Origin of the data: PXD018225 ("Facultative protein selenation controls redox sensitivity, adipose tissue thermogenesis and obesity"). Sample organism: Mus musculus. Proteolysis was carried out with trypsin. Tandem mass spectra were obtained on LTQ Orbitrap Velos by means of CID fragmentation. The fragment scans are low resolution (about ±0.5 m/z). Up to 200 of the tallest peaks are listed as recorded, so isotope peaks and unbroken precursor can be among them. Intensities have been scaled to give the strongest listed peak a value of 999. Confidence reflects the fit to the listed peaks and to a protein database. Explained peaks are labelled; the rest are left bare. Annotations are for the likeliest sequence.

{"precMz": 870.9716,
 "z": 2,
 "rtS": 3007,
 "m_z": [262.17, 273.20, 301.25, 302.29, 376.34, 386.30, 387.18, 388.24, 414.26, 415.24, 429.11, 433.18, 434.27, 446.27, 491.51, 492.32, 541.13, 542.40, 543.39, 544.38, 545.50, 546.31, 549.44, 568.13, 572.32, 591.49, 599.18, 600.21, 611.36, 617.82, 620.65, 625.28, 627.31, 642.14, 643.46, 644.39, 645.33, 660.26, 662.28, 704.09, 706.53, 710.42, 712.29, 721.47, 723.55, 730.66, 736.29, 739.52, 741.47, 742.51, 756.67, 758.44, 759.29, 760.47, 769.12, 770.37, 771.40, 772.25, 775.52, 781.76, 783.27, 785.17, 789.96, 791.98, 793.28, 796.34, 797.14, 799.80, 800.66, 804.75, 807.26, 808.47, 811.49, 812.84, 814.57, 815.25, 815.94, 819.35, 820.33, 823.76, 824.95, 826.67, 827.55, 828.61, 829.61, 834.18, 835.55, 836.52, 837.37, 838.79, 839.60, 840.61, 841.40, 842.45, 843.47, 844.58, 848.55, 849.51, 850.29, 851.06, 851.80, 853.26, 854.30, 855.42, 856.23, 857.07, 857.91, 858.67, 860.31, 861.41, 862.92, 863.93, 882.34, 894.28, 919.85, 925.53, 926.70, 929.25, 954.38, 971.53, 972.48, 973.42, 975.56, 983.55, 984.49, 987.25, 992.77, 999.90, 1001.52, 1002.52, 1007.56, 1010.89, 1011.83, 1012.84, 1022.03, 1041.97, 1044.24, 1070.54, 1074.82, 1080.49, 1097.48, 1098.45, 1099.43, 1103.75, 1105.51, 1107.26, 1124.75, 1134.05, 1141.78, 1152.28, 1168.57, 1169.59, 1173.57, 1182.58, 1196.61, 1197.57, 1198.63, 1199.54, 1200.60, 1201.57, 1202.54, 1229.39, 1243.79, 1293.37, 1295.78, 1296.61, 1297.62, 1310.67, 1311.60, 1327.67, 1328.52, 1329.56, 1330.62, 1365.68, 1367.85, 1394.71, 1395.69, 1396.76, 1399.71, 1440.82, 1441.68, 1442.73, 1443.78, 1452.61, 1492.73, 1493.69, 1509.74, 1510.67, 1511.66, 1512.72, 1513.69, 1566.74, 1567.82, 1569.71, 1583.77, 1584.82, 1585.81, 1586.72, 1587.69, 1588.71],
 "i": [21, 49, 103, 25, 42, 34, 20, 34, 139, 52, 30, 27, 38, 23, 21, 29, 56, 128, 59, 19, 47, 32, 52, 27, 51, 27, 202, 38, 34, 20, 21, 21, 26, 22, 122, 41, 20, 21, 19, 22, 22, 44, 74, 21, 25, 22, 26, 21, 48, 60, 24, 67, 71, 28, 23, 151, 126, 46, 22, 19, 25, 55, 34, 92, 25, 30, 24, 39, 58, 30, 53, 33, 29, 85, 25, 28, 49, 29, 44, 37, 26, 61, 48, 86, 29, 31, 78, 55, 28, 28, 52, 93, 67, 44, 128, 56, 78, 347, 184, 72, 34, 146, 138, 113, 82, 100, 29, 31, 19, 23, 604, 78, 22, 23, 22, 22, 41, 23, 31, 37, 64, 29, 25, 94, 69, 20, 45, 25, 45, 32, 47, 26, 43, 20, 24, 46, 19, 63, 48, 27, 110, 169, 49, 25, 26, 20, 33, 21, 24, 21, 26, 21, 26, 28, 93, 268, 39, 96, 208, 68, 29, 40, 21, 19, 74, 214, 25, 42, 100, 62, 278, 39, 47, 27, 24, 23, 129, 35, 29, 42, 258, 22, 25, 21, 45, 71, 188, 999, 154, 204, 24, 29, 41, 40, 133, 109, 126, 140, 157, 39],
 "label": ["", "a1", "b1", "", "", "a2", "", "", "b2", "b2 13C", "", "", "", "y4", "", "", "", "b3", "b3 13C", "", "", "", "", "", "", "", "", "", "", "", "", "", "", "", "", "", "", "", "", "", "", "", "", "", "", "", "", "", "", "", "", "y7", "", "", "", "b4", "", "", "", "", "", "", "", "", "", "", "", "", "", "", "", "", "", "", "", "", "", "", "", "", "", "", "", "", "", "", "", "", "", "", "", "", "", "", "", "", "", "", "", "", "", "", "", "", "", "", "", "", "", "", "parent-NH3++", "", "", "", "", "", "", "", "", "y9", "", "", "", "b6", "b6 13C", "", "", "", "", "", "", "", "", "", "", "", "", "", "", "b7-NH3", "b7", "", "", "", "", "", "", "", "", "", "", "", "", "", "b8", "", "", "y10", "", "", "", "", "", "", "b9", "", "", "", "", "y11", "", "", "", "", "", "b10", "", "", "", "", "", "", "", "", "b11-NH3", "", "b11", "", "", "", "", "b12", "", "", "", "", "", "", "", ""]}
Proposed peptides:
1. [TMT6plex]-AIQC[Nethylmaleimide]VNNVVVDGR: very strong, 99%
Modified residues: a TMT 6/10/11-plex tag on the N-terminus and N-ethylmaleimide on C4 | Elemental formula: C71[13C]4H126N21[15N]O23S | Calculated mass: 1739.9191 Da | Error: +5.5 ppm | Bond coverage: 11 of 12 | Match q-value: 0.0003 | Species: Mus musculus | Measured neutral mass: 1739.929 Da